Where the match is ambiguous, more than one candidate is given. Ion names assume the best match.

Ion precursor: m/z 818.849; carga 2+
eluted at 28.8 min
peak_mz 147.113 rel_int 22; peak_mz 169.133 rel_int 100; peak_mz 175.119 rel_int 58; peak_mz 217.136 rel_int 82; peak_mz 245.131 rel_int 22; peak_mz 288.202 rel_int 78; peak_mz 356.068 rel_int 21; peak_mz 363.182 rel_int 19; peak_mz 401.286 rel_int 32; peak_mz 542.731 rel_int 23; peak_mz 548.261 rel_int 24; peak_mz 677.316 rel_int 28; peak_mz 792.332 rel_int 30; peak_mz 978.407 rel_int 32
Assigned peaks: a2 at 217.136; y8 at 978.407; y7 at 792.332; y6 at 677.316; y5 at 548.261; y1 at 147.113; b2 at 245.131; y3 at 363.182
Proposed peptides: {"LMENGNWDEANSEK": 0.99}
Backbone bonds with an ion: 7 of 13
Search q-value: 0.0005
Measured neutral mass: 1635.683 Da
Residues whose order the peaks leave open: L1-M2, E3-N6, A10-N11, S12-E13

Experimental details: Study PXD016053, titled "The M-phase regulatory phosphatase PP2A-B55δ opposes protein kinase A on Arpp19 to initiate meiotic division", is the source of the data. Sample source (organism): Xenopus laevis. Digested with trypsin. Run on Q Exactive Plus.